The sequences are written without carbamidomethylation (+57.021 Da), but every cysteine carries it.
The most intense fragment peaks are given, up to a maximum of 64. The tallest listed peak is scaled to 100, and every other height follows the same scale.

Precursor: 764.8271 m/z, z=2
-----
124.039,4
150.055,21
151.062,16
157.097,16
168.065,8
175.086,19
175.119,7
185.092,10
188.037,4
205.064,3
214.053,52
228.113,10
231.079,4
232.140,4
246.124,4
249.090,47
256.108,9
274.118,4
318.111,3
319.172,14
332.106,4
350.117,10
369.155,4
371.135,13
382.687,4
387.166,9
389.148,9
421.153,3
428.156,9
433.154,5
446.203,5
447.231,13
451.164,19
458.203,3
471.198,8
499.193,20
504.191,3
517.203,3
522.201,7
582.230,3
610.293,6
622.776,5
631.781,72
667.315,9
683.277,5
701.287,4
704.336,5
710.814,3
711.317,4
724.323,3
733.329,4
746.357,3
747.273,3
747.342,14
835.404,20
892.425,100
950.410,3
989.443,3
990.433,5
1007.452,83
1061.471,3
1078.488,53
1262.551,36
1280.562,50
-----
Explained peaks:
mz,ion
175.12,y1
232.14,y2
319.17,y3
447.23,y4
610.29,y5
667.32,y6
382.69,y7++
835.40,y8
892.43,y9
1007.45,y10
1078.49,y11
1280.56,y12
249.09,b2
451.16,b3
522.20,b4
746.36,y7-H2O
747.34,y7-NH3
989.44,y10-H2O
990.43,y10-NH3
1061.47,y11-NH3
1262.55,y12-H2O
631.78,y12-H2O++
185.09,b2-CH4SO
231.08,b2-H2O
387.17,b3-CH4SO
433.15,b3-H2O
458.20,b4-CH4SO
504.19,b4-H2O
701.29,b7-CH4SO
747.27,b7-H2O
246.12,W[+15.9949]A-CO internal
274.12,W[+15.9949]A internal
350.12,M[+15.9949]W[+15.9949] internal
389.15,W[+15.9949]AD internal
421.15,M[+15.9949]W[+15.9949]A internal
446.20,PGYQ internal
Proposed sequence: TM[+15.9949]W[+15.9949]ADGAPGYQSGR, probable, 90%
Modified residues: oxidation on M2 and oxidation on W3; Chemical formula: C64H93N19O23S; Precursor mass error: -1.0 ppm; Intensity explained: 71%; Bonds covered: 12 of 13; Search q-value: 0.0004; Observed mass: 1527.640 Da

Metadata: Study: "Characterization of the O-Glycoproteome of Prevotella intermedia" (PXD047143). Sample: Prevotella intermedia ATCC 25611 = DSM 20706. enzyme=trypsin. The instrument in this experiment was Orbitrap Fusion Lumos.